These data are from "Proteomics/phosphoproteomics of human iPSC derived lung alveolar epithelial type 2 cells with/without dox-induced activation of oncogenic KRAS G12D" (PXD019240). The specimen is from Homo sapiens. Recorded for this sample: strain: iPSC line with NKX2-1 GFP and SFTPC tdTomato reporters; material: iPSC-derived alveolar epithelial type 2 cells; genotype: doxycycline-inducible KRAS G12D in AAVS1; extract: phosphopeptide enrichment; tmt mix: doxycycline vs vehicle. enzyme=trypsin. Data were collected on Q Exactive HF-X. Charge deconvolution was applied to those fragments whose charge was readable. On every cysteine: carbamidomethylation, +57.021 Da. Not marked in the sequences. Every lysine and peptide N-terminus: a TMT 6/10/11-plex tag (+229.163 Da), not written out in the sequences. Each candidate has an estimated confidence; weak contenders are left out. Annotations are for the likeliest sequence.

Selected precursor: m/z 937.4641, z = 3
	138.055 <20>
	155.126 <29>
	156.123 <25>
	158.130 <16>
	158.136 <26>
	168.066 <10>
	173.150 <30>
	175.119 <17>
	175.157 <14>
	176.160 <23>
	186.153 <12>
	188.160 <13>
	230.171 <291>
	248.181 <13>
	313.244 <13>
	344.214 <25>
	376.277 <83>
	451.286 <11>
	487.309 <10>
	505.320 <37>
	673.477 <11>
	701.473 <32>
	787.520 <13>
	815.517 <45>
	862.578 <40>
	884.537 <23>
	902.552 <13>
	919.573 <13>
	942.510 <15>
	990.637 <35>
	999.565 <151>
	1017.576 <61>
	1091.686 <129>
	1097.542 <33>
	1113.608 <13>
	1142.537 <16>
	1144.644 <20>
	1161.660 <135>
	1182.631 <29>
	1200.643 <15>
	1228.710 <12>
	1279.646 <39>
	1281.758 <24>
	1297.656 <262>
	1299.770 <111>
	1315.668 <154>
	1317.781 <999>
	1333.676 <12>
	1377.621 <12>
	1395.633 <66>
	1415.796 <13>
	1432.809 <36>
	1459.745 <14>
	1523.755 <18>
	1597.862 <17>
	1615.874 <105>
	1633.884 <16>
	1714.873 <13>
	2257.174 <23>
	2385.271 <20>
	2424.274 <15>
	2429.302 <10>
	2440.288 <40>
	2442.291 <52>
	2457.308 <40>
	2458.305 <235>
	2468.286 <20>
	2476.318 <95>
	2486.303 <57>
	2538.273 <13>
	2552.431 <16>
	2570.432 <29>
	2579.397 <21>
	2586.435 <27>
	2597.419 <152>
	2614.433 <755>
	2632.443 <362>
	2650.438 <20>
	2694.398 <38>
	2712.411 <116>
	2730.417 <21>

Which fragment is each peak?
376.277 → y1
505.320 → y2
862.578 → y3
990.637 → y4
1091.686 → y5
1317.781 → y7
1432.809 → y8
344.214 → b1
701.473 → b2
815.517 → b3
1097.542 → b5
487.309 → y2-H2O
1299.770 → y7-H2O
1615.874 → y11-H3PO4
884.537 → b4-H3PO4
999.565 → b5-H3PO4
1113.608 → b7-H3PO4
1395.633 → b9-H3PO4
673.477 → a2
787.520 → a3
942.510 → internal PETQKE
230.171 → intact tag

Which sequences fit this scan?
1. NKNS(ph)DGGS(ph)DPETQKEK, high

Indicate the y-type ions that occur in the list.
y1, y2, y3, y4, y5, y7 and y8.

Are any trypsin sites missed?
Missed sites: 2, after K2 and K14.

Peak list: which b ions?
b1, b2, b3 and b5.